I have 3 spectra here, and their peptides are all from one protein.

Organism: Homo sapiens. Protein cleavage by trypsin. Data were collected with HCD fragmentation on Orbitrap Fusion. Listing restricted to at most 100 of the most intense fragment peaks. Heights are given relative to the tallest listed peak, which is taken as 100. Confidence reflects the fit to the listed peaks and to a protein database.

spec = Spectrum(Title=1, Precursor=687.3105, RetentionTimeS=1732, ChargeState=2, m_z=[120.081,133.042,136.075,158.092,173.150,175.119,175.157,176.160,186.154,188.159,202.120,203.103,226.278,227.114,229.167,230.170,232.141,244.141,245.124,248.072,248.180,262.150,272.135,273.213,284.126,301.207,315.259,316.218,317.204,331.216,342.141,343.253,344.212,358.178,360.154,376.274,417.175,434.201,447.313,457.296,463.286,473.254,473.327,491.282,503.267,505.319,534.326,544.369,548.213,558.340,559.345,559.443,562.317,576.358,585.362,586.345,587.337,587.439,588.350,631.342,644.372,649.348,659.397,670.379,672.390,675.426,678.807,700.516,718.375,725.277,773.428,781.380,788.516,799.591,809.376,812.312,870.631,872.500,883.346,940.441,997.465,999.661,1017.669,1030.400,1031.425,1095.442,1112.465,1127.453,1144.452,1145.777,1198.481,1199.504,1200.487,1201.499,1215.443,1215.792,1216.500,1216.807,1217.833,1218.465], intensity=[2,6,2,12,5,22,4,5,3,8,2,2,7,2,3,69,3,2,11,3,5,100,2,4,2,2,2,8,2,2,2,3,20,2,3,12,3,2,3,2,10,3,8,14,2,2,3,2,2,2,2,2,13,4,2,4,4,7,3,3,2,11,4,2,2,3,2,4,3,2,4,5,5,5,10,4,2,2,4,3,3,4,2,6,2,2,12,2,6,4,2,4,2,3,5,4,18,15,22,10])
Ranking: {"[TMT6plex]-NFASC[Carbamidomethyl]MGDSR": "99%"}
Fragment matches:
- y2+, 262.150
- intact tag, 230.170
- y1+, 175.119
- b1+, 344.212
- b2+, 491.282
- b3+, 562.317
- b8+, 1112.465
- y1-NH3+, 158.092
- b4+, 649.348
- y2-NH3+, 245.124
- a2+, 463.286
- b5+, 809.376
- a1+, 316.218
- Imm-C(cam), 133.042
- y9+, 1030.400
- a5+, 781.380
- y8+, 883.346
- y7+, 812.312
- b9+, 1199.504
- y4-NH3+, 417.175
- a3+, 534.326
- int. SC[Carbamidomethyl], 248.072
- b4-H2O+, 631.342
- y3-NH3+, 360.154
- y2-H2O+, 244.141
- b8-NH3+, 1095.442
- y4+, 434.201
- Imm-F, 120.081
- y6+, 725.277
- y5-NH3+, 548.213
- p-NH3++, 678.807

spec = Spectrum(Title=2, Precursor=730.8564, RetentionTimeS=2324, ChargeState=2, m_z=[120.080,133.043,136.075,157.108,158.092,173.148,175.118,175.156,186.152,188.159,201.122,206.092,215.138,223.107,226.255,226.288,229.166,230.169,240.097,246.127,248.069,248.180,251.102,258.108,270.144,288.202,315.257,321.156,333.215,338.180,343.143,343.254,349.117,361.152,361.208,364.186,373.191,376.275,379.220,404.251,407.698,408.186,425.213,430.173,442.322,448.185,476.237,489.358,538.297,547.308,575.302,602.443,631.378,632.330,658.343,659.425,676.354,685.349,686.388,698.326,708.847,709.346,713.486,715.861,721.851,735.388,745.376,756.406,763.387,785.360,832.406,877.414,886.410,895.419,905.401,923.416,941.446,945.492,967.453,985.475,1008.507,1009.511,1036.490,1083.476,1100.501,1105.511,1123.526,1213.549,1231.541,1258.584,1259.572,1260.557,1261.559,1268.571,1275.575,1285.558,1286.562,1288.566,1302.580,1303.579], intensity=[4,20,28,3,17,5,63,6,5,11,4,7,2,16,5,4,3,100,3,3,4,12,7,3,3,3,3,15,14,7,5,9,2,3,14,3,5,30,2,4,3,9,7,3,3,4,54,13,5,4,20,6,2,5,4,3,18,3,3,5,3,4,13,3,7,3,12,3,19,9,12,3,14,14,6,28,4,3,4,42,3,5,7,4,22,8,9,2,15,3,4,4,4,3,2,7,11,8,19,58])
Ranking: {"[TMT6plex]-MDVTSC[Carbamidomethyl]ISYR": "99%"}
Fragment matches:
- intact tag, 230.169
- y1+, 175.118
- b2+, 476.237
- y8+, 985.475
- b6+, 923.416
- Imm-Y, 136.075
- y9+, 1100.501
- b3+, 575.302
- Imm-C(cam), 133.043
- b5+, 763.387
- b4+, 676.354
- y1-NH3+, 158.092
- int. SY-CO, 223.107
- y2-NH3+, 321.156
- a6+, 895.419
- y7+, 886.410
- a1+, 333.215
- b1+, 361.208
- b5-H2O+, 745.376
- y3-NH3+, 408.186
- y6+, 785.360
- b8+, 1123.526
- b8-H2O+, 1105.511
- b7+, 1036.490
- y3+, 425.213
- y2+, 338.180
- p-H2O++, 721.851
- int. SY, 251.102
- b6-H2O+, 905.401
- y4+, 538.297
- y5+, 698.326
- int. SC[Carbamidomethyl]I-H2O, 343.143
- b4-H2O+, 658.343
- int. SC[Carbamidomethyl], 248.069
- y9-NH3+, 1083.476
- int. VTSC[Carbamidomethyl], 448.185
- a3+, 547.308
- int. VT, 201.122
- int. SC[Carbamidomethyl]I, 361.152
- int. ISY, 364.186
- a5+, 735.388
- a7+, 1008.507
- b9-H2O+, 1268.571
- y1-H2O+, 157.108
- int. TSC[Carbamidomethyl], 349.117

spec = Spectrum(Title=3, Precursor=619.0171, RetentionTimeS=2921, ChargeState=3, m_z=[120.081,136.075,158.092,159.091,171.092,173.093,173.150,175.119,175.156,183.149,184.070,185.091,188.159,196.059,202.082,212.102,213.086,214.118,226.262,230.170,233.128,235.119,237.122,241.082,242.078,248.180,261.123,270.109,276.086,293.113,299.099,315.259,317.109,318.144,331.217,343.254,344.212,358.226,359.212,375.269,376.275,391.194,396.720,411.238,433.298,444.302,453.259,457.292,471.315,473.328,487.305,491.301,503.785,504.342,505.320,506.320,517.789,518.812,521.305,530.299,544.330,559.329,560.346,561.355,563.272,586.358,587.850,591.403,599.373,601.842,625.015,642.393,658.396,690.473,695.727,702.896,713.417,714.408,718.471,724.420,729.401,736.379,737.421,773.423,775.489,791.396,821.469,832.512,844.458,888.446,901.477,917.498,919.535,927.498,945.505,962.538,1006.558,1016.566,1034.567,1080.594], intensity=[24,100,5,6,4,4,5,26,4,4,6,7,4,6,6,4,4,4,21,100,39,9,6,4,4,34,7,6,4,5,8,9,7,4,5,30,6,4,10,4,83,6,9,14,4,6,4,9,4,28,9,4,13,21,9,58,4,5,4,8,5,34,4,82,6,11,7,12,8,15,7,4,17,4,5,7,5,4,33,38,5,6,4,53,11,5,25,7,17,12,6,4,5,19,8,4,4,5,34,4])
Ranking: {"[TMT6plex]-LYIVGGSDPYGQK[TMT6plex]": "99%"}
Fragment matches:
- Imm-Y, 136.075
- intact tag, 230.170
- y1+, 376.275
- y3+, 561.355
- b2+, 506.320
- int. PY-CO, 233.128
- y4+, 724.420
- b8+, 1034.567
- b4+, 718.471
- b1+, 343.254
- y5+, 821.469
- y2+, 504.342
- y5++, 411.238
- a3+, 591.403
- b5+, 775.489
- a1+, 315.259
- y2-NH3+, 487.305
- b6+, 832.512
- int. PY, 261.123
- int. DP-CO, 185.091
- int. GGSD, 317.109
- int. GGS-H2O, 184.070
- int. GGS, 202.082
- b7+, 919.535
- b8-H2O+, 1016.566
- y3-NH3+, 544.330
- int. PYG, 318.144
- int. VGG, 214.118
- a4+, 690.473
- int. DP, 213.086

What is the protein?
Influenza virus NS1A-binding protein (IVNS1ABP, Q9Y6Y0).

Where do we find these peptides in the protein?
MDVTSCISYR (129-138), NFASCMGDSR (139-148), LYIVGGSDPYGQK (465-477).

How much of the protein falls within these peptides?
33 of 642 amino acid residues (5%).